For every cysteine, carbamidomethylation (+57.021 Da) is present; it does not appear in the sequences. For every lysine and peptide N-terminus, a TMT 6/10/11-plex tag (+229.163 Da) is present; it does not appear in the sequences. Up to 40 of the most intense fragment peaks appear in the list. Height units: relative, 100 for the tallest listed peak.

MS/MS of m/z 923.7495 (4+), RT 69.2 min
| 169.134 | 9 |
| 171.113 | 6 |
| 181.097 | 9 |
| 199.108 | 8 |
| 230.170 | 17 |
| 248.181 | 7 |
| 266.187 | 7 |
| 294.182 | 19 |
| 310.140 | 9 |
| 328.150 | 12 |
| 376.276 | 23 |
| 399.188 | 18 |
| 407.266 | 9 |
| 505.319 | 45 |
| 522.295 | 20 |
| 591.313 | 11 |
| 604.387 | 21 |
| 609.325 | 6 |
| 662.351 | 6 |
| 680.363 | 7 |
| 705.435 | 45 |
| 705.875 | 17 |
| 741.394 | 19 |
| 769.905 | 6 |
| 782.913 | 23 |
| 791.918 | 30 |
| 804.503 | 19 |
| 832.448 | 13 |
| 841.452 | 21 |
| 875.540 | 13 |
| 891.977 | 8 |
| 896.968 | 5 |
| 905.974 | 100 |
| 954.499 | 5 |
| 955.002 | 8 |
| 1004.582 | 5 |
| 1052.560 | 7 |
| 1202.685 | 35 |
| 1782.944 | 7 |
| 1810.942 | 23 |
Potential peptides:
  EIDRTPATPAEATVEPPVLDSAPTEAVTVEK: confident, 99%
Modifications: only the fixed ones
Molecular formula: C156[13C]8H269N37[15N]2O56
Explained intensity: 91%
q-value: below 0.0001
From protein: Sec-independent protein translocase protein TatA (tatA, Q31RR1)
Location: 55-85
Neutral mass: 3690.969 Da
Residues whose order the peaks leave open: E1-E11, P17-V18, L19-A22, P23-T24
Fragment assignments: {"b15++": 905.974, "y4+": 705.435, "y2+": 505.319, "y9+": 1202.685, "b13++": 791.918, "y1+": 376.276, "b15+": 1810.942, "b13-H2O++": 782.913, "y3+": 604.387, "b14++": 841.452, "int(PPVLD)": 522.295, "y5+": 804.503, "y3-NH3++": 294.182, "b12++": 741.394, "int(TPAE)": 399.188, "tag ion": 230.170, "b11++": 705.875, "b14-H2O++": 832.448, "y6+": 875.540, "int(PTE)": 328.150, "int(PTE-H2O)": 310.140, "int(TP-H2O)": 181.097, "int(PPVL)": 407.266, "b16++ iso1": 955.002, "int(TP)": 199.108, "a15+": 1782.944, "b18++": 1052.560, "int(AV)": 171.113, "int(PPVLDS)": 609.325, "b16++": 954.499, "b15-H2O++": 896.968, "y7+": 1004.582}

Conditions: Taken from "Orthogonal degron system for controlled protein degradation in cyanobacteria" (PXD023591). Species: Synechococcus elongatus PCC 7942 = FACHB-805. Experimental condition: strain: PCC 7942; method: TMT labelling, nanoLC-MS/MS Q Exactive HF-X, HCD DDA; mixed conditions: uninduced, 2 h induced, 4 h induced degron system (3 replicates each). Protease for the digest: trypsin.